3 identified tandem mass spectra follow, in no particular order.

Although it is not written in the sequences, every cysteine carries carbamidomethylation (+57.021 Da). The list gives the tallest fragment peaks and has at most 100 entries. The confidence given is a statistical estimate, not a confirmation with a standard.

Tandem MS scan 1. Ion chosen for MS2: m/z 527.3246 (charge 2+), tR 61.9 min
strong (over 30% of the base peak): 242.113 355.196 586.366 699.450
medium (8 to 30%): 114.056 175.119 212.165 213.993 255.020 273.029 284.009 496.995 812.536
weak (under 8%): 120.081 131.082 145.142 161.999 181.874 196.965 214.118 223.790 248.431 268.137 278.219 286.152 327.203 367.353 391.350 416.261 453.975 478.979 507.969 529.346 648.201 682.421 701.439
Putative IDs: {"[Acetyl]-AQLLGLIQR": "99%"}
Calculated mass: 1052.6342 Da
Matched intensity: 70%
Cleavages seen: 7 of 8
Protein: GTPase IMAP family member 4 (GIMAP4, Q9NUV9)
Species: Homo sapiens
Order not fixed by the main ion series: I7-Q8
Peak annotations: y1 175.12, y3 416.26, y4 529.35, y5 586.37, y6 699.45, y7 812.54, b1 114.06, b2 242.11, b3 355.20, y2-NH3 286.15, y6-NH3 682.42, a2 214.12, a3 327.20

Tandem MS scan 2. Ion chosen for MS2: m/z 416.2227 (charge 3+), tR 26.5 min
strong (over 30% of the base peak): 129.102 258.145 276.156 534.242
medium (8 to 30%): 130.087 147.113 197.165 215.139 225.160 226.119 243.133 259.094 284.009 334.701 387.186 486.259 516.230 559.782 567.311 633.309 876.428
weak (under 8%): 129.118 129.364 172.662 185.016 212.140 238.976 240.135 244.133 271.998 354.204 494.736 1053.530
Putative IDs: {"KLEDKVEQ[Deamidated]EK": "99%"}
Calculated mass: 1245.6452 Da
Matched intensity: 75%
Cleavages seen: 7 of 9
Protein: GTPase IMAP family member 4 (GIMAP4, Q9NUV9)
Species: Homo sapiens
Order not fixed by the main ion series: L2-E3, E7-Q8
Peak annotations: y1 147.11, y2 276.16, y4 534.24, y5 633.31, y7 876.43, y9++ 559.78, b4 486.26, y1-H2O 129.10, y1-NH3 130.09, y2-H2O 258.15, y3-H2O 387.19, y4-H2O 516.23, b2-NH3 225.16, b3-NH3 354.20, internal LE-CO 215.14, internal LE 243.13, internal EQ[Deamidated] 259.09

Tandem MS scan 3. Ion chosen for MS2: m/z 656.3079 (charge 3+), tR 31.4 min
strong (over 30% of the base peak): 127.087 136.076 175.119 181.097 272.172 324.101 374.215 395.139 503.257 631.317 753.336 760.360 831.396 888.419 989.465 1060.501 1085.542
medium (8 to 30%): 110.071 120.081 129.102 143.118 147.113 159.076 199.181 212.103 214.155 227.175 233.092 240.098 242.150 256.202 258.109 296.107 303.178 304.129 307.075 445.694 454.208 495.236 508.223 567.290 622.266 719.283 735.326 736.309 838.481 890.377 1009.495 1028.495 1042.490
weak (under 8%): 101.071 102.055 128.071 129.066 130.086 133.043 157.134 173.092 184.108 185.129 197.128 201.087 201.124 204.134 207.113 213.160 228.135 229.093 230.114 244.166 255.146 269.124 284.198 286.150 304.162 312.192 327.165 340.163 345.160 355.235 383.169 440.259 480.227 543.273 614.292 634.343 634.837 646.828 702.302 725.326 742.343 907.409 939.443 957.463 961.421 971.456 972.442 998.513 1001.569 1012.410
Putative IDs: {"YCALNNK[Carbamyl]ATGAEQEAQR": "99%"}
Calculated mass: 1965.8963 Da
Matched intensity: 59%
Cleavages seen: 15 of 16
Protein: GTPase IMAP family member 4 (GIMAP4, Q9NUV9)
Species: Homo sapiens
Order not fixed by the main ion series: Y1-C2
Peak annotations: y1 175.12, y2 303.18, y3 374.22, y4 503.26, y5 631.32, y6 760.36, y7 831.40, y8 888.42, y9 989.47, y9++ 495.24, y10 1060.50, b2 324.10, b3 395.14, b4 508.22, b5 622.27, b6 736.31, b7 907.41, b7++ 454.21, y2-NH3 286.15, y5-NH3 614.29, y6-H2O 742.34, y9-H2O 971.46, y9-NH3 972.44, y10-H2O 1042.49, b6-NH3 719.28, b7-NH3 890.38, b7-NH3++ 445.69, b8-NH3 961.42, a2 296.11, a4 480.23, internal GA 129.07, internal AL-CO 157.13, internal TG 159.08, internal AT 173.09, internal AL 185.13, internal AE 201.09, internal ATG-H2O 212.10, internal LN 228.14, internal NN 229.09, internal ATG 230.11, internal EQ-H2O 240.10, internal EQ 258.11, internal CAL 345.16, Q immonium 101.07, E immonium 102.06, C(cam) immonium 133.04, Y immonium 136.08

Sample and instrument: Sample species: Homo sapiens. The peptides result from digestion with trypsin. The peptide ions were fragmented by HCD.